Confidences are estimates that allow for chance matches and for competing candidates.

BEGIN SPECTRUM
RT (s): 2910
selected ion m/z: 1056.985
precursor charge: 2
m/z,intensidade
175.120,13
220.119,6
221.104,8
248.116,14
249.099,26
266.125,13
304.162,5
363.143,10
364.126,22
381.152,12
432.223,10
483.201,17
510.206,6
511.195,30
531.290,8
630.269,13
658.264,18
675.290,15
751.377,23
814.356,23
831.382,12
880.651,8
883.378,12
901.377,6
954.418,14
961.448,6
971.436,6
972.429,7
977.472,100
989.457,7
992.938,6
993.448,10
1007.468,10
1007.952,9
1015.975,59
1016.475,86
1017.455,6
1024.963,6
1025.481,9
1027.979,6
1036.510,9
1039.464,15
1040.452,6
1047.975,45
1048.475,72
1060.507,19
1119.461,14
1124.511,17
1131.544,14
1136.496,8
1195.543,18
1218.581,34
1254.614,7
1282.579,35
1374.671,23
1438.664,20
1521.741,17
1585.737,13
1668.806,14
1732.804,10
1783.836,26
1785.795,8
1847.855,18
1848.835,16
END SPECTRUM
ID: QHDFFK[Formyl]SAM[Oxidation]PEGYVQER (probable)
Mods: formylation on K6 and oxidation on M9
Elemental formula: C93H133N25O30S
Theoretical neutral mass: 2111.9371 Da
Intensity explained: 68%
Cleavages seen: 13 of 16
Taxon: Aequorea victoria
Stretches of unproven order: Q1-H2, P10-E11, G12-Y13
Peak annotations: y(8) (977.472) | precursor-17^2 (1048.475) | precursor-18^2 (1047.975) | y(11) (1282.579) | y(11)-64 (1218.581) | b(4)-17 (511.195) | y(15)-64 (1783.836) | b(2)-17 (249.099) | y(6) (751.377) | y(12)-64 (1374.671) | b(6)-17 (814.356) | b(3)-17 (364.126) | y(12) (1438.664) | y(9)-64 (1060.507) | y(10) (1195.543) | b(5)-17 (658.264) | y(13)-64 (1521.741) | y(9) (1124.511) | b(5) (675.290) | b(2)-18 (248.116) | y(10)-64 (1131.544) | b(9)-17 (1119.461) | y(14)-64 (1668.806) | y(13) (1585.737) | b(2) (266.125) | y(1) (175.120) | b(3) (381.152) | b(6) (831.382) | y(3) (432.223) | y(14) (1732.804) | b(3)-18 (363.143) | b(9) (1136.496) | y(4) (531.290) | b(8)-17 (972.429) | b(8) (989.457) | b(8)-18 (971.436) | b(4)-18 (510.206) | y(2) (304.162)

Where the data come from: The specimen is from Homo sapiens. The sample: strain: HEK293T; material: cells; genotype: overexpression of Flag-tagged human RIPK1; treatment: anti-Flag pull-down of Flag-RIPK1; extract: anti-Flag immunoprecipitate, in-gel tryptic digest. Protein cleavage by trypsin. The spectra come from Orbitrap Fusion, and fragmentation was by HCD.